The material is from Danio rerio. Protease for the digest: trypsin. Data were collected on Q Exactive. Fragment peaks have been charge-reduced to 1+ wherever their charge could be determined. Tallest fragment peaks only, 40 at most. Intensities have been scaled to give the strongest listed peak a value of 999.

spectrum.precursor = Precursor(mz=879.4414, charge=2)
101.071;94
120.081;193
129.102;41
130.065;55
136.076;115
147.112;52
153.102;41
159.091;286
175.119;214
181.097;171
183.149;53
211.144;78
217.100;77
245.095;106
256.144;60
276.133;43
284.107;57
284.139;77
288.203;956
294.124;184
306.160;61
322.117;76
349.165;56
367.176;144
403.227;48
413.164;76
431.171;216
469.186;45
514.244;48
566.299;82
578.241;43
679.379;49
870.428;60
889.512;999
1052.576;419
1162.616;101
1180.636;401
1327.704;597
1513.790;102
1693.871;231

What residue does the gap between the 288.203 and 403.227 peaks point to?
Gap 115.024: aspartate (D), residue mass 115.027.

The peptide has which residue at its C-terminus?
The residue is arginine (R).

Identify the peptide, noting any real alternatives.
M[+15.9949]PWFQYPIIYDIR
Probability: 99%

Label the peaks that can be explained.
175.119  y1
288.203  y2
403.227  y3
679.379  y5
889.512  y7
1052.576  y8
1180.636  y9
1327.704  y10
1513.790  y11
245.095  b2
431.171  b3
578.241  b4
1162.616  y9-H2O
181.097  b2-CH4SO
367.176  b3-CH4SO
413.164  b3-H2O
514.244  b4-CH4SO
217.100  a2
870.428  precursor-H2O 2+
183.149  int(PI-CO)
211.144  int(PI)
256.144  int(PW-CO)
276.133  int(FQ)
284.139  int(PW)
101.071  imm Q
120.081  imm F
136.076  imm Y
159.091  imm W

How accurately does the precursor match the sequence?
A theoretical m/z of 879.4396 puts the error at +2.0 ppm.

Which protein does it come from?
Prohibitin-2a isoform X1 (phb2a, A0AC58GFD7), residues 80 to 92.

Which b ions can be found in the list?
b2, b3 and b4.